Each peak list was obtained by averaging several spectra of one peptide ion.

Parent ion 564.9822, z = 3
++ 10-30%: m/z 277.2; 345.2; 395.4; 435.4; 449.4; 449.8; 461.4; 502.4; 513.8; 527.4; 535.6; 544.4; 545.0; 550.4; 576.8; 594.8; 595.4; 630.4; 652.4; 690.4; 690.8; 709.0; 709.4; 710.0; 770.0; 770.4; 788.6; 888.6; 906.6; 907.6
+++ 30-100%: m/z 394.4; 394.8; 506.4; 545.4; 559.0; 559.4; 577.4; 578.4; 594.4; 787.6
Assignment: YLIATSEQPIAAFLR, 0.99
Mods: none
Backbone bonds with an ion: 8 of 14
Order taken from the database: Y1-L2, T5-Q8, F13-R15
Ion assignments: 394.4 y7²⁺ | 577.4 y5 | 559.0 b10²⁺ | 506.4 y4 | 787.6 y7 | 578.4 y5 M+1 | 594.4 b11²⁺ | 709.0 y13²⁺ | 906.6 b8 | 544.4 b5-H2O | 788.6 y7 M+1 | 435.4 y3 | 888.6 b8-H2O | 652.4 y12²⁺ | 502.4 b9²⁺ | 907.6 b8 M+1 | 277.2 b2 | 461.4 b4 | 690.4 y6

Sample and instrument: The sample derives from Danio rerio. Fragmented using CID. Fragment masses are of low resolution, good to about 0.5 m/z.